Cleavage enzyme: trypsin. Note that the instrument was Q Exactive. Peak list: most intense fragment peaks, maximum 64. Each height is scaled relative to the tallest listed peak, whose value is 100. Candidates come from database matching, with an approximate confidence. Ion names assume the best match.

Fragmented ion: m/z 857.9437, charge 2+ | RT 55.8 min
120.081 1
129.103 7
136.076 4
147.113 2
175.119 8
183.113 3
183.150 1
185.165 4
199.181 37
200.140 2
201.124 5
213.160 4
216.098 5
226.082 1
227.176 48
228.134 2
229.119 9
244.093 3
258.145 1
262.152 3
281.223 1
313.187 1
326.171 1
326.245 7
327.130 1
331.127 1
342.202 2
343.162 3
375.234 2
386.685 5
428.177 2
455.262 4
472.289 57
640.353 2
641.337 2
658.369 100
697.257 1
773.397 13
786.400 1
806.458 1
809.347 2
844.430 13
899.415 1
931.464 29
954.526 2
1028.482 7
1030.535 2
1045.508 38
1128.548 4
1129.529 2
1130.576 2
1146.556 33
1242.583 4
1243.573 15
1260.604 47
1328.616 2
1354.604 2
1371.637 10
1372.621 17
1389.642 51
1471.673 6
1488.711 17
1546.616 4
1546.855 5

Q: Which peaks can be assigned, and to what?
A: y1 = 175.119, y2 = 262.152, y3 = 375.234, y4 = 472.289, y5 = 658.369, y6 = 773.397, y7 = 844.430, y8 = 931.464, y9 = 1045.508, y10 = 1146.556, y11 = 1260.604, y12 = 1389.642, y13 = 1488.711, b2 = 227.176, b3 = 326.245, y4-NH3 = 455.262, y5-H2O = 640.353, y5-NH3 = 641.337, y9-NH3 = 1028.482, y10-H2O = 1128.548, y10-NH3 = 1129.529, y11-H2O = 1242.583, y12-H2O = 1371.637, y12-NH3 = 1372.621, y13-NH3 = 1471.673, a2 = 199.181, internal-LS-H2O = 183.113, internal-LV-CO = 185.165, internal-LS = 201.124, internal-LV = 213.160, internal-NT = 216.098, internal-EN-H2O = 226.082, internal-VE = 229.119, internal-EN = 244.093, internal-LVE = 342.202, internal-VEN = 343.162

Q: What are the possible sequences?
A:
  ILVENTNSADWPLSR, probability 0.99